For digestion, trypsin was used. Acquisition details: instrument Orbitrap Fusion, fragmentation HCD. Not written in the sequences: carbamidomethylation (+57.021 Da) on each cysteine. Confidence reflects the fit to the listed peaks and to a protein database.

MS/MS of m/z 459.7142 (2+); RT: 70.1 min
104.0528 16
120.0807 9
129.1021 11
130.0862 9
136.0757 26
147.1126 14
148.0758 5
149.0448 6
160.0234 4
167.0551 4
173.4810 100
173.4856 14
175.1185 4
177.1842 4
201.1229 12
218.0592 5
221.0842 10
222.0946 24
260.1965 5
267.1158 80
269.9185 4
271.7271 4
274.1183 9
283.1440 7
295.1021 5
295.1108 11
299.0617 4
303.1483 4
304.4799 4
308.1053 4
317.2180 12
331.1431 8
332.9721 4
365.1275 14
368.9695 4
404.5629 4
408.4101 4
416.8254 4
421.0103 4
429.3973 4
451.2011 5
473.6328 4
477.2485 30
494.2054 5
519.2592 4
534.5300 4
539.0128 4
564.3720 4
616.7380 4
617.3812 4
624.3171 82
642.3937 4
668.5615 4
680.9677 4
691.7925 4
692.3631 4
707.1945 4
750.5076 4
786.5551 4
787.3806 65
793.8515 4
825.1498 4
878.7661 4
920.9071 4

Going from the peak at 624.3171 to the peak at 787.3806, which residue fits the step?
Gap of 163.0635 observed, consistent with residue mass 163.0633 for tyrosine (Y).

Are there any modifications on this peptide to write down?
No modifications to list.

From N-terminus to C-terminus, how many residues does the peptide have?
The peptide has 7 residues.

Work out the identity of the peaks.
147.11  y1 +K
260.20  y2 +L
317.22  y3 +G
477.25  y4 +C
624.32  y5 +F
787.38  y6 +Y
295.11  b2 +MY
129.10  y1-H2O
130.09  y1-NH3
267.12  a2
451.20  p-NH3++
218.06  internal CG
308.11  internal FC
331.14  internal CGL
365.13  internal FCG
104.05  immonium M
120.08  immonium F
136.08  immonium Y

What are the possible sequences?
MYFCGLK
Probability correct: 99%

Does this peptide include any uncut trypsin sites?
Count: 0.